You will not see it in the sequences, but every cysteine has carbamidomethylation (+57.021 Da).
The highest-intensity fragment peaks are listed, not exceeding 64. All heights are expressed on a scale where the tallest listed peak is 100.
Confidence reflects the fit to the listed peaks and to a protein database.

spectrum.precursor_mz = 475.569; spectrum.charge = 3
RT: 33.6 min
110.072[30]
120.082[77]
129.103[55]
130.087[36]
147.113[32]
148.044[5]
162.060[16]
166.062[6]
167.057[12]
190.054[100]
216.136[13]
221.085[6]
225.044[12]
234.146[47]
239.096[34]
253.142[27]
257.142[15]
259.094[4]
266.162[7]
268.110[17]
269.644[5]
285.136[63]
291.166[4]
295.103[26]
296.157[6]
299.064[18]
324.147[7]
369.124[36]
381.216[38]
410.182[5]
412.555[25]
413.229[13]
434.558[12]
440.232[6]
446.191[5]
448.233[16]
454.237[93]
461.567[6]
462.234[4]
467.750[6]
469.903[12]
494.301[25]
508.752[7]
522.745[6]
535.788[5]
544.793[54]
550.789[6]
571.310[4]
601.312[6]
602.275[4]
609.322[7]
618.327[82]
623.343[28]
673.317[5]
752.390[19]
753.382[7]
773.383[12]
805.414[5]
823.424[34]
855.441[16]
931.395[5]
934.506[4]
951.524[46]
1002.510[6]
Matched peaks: 110.072 (H immonium) | 120.082 (F immonium) | 129.103 (y1-H2O) | 130.087 (y1-NH3) | 147.113 (y1) | 162.060 (a1) | 190.054 (b1) | 216.136 (y2-H2O) | 234.146 (y2) | 257.142 (int(FH-CO)) | 259.094 (int(EE)) | 266.162 (int(HK)) | 285.136 (int(FH)) | 381.216 (y3) | 410.182 (b3-CH4SO) | 412.555 (y10+++) | 413.229 (int(FHK)) | 446.191 (a3) | 454.237 (precursor-CH4SO+++) | 467.750 (y8-NH3++) | 494.301 (y4) | 522.745 (b8++) | 535.788 (y9-H2O++) | 544.793 (y9++) | 602.275 (b4) | 609.322 (y10-H2O++) | 618.327 (y10++) | 623.343 (y5) | 673.317 (b5) | 752.390 (y6) | 805.414 (y7-H2O) | 823.424 (y7) | 931.395 (b7) | 951.524 (y8)
First choice: [+42.0106]-M[+15.9949]FHKAEELFSK
Chance of being right: 99%
Elemental formula: C65H97N15O19S
Share of listed intensity explained: 75%
Bonds covered: 10 of 10
Species: Homo sapiens

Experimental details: Organism of origin: Homo sapiens. Fragmentation by HCD.